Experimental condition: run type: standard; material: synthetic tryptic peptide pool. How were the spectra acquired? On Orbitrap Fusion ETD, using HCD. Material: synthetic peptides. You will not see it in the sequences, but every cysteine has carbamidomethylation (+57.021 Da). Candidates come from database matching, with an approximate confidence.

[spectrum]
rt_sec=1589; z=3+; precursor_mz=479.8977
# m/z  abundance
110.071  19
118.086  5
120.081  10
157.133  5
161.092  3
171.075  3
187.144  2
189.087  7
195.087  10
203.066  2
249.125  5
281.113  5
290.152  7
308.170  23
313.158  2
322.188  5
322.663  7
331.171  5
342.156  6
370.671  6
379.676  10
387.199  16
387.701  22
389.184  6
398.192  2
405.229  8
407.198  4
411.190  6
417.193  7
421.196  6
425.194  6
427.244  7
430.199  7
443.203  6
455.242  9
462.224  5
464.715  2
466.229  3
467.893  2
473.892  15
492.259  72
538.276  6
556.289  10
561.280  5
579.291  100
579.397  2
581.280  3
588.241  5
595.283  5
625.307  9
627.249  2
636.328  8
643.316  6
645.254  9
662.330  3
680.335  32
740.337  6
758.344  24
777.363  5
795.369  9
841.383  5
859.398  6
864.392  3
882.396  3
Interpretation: LGHFTSDTSSRMV - very strong
Mods: none | Formula: C60H96N18O21S | Calculated mass: 1436.6718 Da | Precursor mass error: -0.4 ppm | Intensity explained: 80% | Bond coverage: 10 of 12 | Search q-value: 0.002 | Neutral mass: 1436.671 Da | Specificity: one end was not made by the enzyme | Stretches of unproven order: L1-H3
What each peak is: 110.07 -> imm H, 118.09 -> y1, 120.08 -> imm F, 161.09 -> int. TS-CO, 171.08 -> int. TS-H2O, 189.09 -> int. TS, 195.09 -> int. GH, 203.07 -> int. SD, 249.13 -> y2, 290.15 -> y5²⁺, 308.17 -> b3, 313.16 -> b6-H2O²⁺, 331.17 -> int. SSR, 342.16 -> int. GHF, 370.67 -> b7-H2O²⁺, 379.68 -> b7²⁺, 389.18 -> y7-H2O²⁺, 398.19 -> y7²⁺, 405.23 -> y3, 421.20 -> b8-H2O²⁺, 427.24 -> a4, 430.20 -> b8²⁺, 443.20 -> int. GHFT, 455.24 -> b4, 464.72 -> b9-H2O²⁺, 473.89 -> precursor-H2O³⁺, 492.26 -> y4, 538.28 -> b5-H2O, 556.29 -> b5, 561.28 -> y5-H2O, 579.29 -> y5, 595.28 -> b11²⁺, 625.31 -> b6-H2O, 643.32 -> b6, 662.33 -> y6-H2O, 680.34 -> y6, 740.34 -> b7-H2O, 758.34 -> b7, 777.36 -> y7-H2O, 795.37 -> y7, 841.38 -> b8-H2O, 859.40 -> b8, 864.39 -> y8-H2O, 882.40 -> y8